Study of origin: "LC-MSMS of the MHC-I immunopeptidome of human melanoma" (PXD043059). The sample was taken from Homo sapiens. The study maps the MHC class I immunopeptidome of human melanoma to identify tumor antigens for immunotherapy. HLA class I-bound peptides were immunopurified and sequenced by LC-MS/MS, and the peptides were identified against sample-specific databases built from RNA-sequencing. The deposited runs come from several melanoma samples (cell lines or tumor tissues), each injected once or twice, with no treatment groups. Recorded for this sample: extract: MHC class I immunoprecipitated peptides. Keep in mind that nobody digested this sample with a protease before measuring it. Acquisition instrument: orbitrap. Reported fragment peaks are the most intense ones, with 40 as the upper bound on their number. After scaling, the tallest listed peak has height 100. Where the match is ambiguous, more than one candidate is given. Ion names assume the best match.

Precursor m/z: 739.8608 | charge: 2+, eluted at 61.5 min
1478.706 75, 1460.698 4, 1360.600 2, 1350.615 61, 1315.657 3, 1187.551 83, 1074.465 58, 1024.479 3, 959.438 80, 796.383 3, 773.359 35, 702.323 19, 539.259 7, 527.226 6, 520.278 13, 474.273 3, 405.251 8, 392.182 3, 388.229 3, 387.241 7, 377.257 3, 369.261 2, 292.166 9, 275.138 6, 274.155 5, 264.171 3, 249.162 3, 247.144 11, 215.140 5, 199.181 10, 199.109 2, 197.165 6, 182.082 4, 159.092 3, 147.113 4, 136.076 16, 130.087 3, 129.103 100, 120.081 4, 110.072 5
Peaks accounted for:
- y10, 1187.551
- y8, 959.438
- p, 1478.706
- y11, 1350.615
- y9, 1074.465
- y7, 773.359
- y6, 702.323
- imm. Y, 136.076
- b4, 520.278
- b2, 292.166
- b3, 405.251
- b3-H2O, 387.241
- y5, 539.259
- b2-NH3, 275.138
- b2-H2O, 274.155
- y1, 182.082
- internal YLD, 392.182
- a2, 264.171
- imm. W, 159.092
- a3, 377.257
Putative peptide: KYLDWAYRSGGY (prob. 0.99)
Modified residues: none
Monoisotopic mass: 1477.6990 Da
Precursor error: +5.4 ppm
Protein: U3 small nucleolar RNA-associated protein 6 homolog (UTP6, Q9NYH9)
Taxon: Homo sapiens